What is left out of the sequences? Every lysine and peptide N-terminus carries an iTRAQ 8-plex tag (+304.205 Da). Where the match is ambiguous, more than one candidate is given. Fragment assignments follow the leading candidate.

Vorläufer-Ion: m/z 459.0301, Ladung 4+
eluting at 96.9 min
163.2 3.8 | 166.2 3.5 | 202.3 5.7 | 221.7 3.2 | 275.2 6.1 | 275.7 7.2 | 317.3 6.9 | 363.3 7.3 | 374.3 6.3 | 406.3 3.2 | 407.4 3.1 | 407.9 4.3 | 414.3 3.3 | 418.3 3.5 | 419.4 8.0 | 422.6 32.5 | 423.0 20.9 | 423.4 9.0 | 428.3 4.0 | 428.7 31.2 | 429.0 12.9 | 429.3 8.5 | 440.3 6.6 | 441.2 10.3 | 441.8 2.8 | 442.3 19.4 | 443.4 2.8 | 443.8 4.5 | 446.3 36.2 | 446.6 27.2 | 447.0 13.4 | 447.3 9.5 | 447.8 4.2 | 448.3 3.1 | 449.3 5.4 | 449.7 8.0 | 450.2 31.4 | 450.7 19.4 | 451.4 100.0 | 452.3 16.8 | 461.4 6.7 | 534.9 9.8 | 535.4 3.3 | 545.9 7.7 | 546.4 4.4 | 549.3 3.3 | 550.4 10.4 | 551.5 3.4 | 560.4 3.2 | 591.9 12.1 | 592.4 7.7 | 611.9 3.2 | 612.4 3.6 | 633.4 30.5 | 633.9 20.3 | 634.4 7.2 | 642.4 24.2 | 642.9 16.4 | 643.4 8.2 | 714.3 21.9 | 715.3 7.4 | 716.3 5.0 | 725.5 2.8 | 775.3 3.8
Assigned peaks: y1+ +K at 451.4 | y2+ +V at 550.4 | b1+ +H at 442.3 | b3+ +LG at 612.4 | b4+ +L at 725.5 | b6++ +PV at 461.4 | b7++ +F at 534.9 | b8++ +N at 591.9 | b9++ +T at 642.4 | b9-H2O++ or y3-H2O+ at 633.4 | b1+ M+1 at 443.4 | y1+ M+1 at 452.3 | y2+ M+1 at 551.5
Top candidate: HLGLPVFNTVK, 99%
PTMs: only the fixed ones
Intensity explained: 33%
Taxon: Rattus norvegicus
Stretches of unproven order: L2-G3, P5-V6

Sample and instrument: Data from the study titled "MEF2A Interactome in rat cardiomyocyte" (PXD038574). The material is from Rattus norvegicus. Experimental condition: strain: Sprague Dawley; material: primary neonatal cardiomyocytes; treatment: anti-Flag immunoprecipitation; medium: DMEM/F12 with 10% fetal bovine serum; mixed conditions: 3 Flag-MEF2A transfected and 3 non-transfected control IPs. For digestion, trypsin was used. Note that the data were acquired on Orbitrap Fusion with CID fragmentation. Low-resolution MS/MS; allow 0.5 m/z on fragment masses.